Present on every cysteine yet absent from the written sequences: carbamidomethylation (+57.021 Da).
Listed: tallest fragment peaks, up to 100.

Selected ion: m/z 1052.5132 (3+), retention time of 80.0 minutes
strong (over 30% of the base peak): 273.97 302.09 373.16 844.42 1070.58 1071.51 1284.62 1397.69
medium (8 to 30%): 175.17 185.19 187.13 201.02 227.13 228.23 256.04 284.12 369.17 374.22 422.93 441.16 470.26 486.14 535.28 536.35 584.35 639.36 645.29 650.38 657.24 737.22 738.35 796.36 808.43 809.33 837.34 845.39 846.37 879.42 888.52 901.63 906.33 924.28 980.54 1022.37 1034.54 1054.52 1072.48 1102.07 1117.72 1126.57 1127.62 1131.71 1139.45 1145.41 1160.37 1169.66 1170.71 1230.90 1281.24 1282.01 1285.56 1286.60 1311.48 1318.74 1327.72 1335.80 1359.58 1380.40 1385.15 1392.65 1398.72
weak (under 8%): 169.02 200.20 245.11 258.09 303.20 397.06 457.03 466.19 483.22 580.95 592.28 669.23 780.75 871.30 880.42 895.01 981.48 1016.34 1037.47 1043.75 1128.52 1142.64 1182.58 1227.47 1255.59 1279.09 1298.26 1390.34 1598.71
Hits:
* DWALNGNTLSLDEETVIDVPEPYNHVSK (confidence 99%)
PTMs: none
Chemical formula: C139H211N35O49
Theoretical neutral mass: 3154.5095 Da
Mass error: +2.6 ppm
Explained intensity: 50%
Backbone bonds with an ion: 13 of 27
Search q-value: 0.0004
Protein: Histone-lysine N-methyltransferase SETD7 (SETD7, Q8WTS6)
Location: 259-286
Stretches of unproven order: D1-W2, N7-T8, L9-V16, P20-E21, P22-Y23, H25-K28
Labelled peaks: 470.26 (y_4); 584.35 (y_5 +N); 844.42 (y_7 +PY); 422.93 (y_7++); 1070.58 (y_9 +PE); 1169.66 (y_10 +V); 1284.62 (y_11 +D); 1397.69 (y_12 +I); 1142.64 (y_20++); 1279.09 (y_23++ +GNT); 1335.80 (y_24++ +N); 1392.65 (y_25++ +L); 302.09 (b_2 +DW); 373.16 (b_3 +A); 486.14 (b_4 +L); 657.24 (b_6 +NG); 1043.75 (b_19++); 284.12 (b_2-H2O); 639.36 (b_6-H2O); 1054.52 (b_10-H2O); 273.97 (a_2); 374.22 (b_3 isotope); 845.39 (y_7 isotope); 1071.51 (y_9 isotope); 1170.71 (y_10 isotope); 1285.56 (y_11 isotope); 1398.72 (y_12 isotope)

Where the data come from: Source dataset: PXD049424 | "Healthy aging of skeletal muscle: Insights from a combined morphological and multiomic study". The sample was prepared from Homo sapiens. Proteins were proteolysed with trypsin. The instrument in this experiment was Orbitrap Fusion Lumos; ions were fragmented by HCD. Fragment masses are of low resolution, good to about 0.5 m/z.